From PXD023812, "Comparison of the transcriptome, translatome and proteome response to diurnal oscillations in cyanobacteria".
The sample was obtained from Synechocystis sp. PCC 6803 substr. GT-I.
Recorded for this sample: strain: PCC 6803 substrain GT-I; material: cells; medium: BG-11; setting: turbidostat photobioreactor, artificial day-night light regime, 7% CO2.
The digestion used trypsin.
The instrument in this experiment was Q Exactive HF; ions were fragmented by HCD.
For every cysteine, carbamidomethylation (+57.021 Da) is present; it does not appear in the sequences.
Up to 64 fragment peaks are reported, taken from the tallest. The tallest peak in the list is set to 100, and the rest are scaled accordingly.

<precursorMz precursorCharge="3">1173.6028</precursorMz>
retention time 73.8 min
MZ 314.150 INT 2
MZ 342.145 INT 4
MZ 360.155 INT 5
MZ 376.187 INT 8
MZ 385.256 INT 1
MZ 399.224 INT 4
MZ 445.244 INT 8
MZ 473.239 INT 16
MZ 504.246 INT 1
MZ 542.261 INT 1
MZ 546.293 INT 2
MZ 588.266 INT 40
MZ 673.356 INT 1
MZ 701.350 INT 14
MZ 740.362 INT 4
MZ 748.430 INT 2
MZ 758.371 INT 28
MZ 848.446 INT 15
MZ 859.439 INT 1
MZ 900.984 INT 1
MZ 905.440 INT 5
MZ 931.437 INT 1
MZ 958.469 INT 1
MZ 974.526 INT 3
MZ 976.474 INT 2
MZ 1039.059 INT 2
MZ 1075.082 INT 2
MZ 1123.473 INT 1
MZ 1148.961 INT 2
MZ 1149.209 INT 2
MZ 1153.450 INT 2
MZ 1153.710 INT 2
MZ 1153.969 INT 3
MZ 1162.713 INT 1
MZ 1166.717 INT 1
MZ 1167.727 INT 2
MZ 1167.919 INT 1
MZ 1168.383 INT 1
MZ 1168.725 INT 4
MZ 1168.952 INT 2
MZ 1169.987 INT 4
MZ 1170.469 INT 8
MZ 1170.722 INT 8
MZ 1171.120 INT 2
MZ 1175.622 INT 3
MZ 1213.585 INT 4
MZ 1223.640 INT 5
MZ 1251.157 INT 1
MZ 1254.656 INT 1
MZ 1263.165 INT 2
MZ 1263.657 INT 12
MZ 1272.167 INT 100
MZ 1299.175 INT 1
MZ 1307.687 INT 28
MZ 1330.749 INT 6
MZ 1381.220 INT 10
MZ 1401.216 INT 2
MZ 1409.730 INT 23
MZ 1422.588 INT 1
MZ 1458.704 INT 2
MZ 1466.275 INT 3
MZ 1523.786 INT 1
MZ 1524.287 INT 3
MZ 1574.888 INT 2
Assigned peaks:
y22++: 1272.167
b5: 588.266
y23++: 1307.687
b7: 758.371
y25++: 1409.730
b4: 473.239
b6: 701.350
y22-NH3++: 1263.657
y24++: 1381.220
int FLD: 376.187
a4: 445.244
y11: 1330.749
b8: 905.440
y21++: 1223.640
b3: 360.155
b3-H2O: 342.145
int LDLG: 399.224
b7-H2O: 740.362
y27++ isotope: 1524.287
y8: 974.526
y26++: 1466.275
y22-H2O++: 1263.165
y17++: 1039.059
b9: 976.474
y6: 748.430
y25-NH3++: 1401.216
y23-NH3++: 1299.175
b9-H2O: 958.469
y3: 385.256
y27++: 1523.786
a6: 673.356
y15++: 900.984
parent-NH3+++: 1167.919
Best candidate: [Gln->pyro-Glu]-QTFLDLGFAPPSNAYLNQIDLSRPEVTYPLR - highly likely
Modified residues: cyclisation to pyroglutamate on the N-terminus
Molecular formula: C162H244N40O48
Precursor mass error: -0.5 ppm
Share of listed intensity explained: 80%
Backbone bonds with an ion: 14 of 30
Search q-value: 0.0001
Protein: Slr1610 protein (slr1610, P72888)
Location: 39-69
Species: Synechocystis sp.
Order not fixed by the main ion series: Q1-F3, P11-A14, Y15-L16, N17-D20, L21-R23, P24-E25, V26-Y28, P29-R31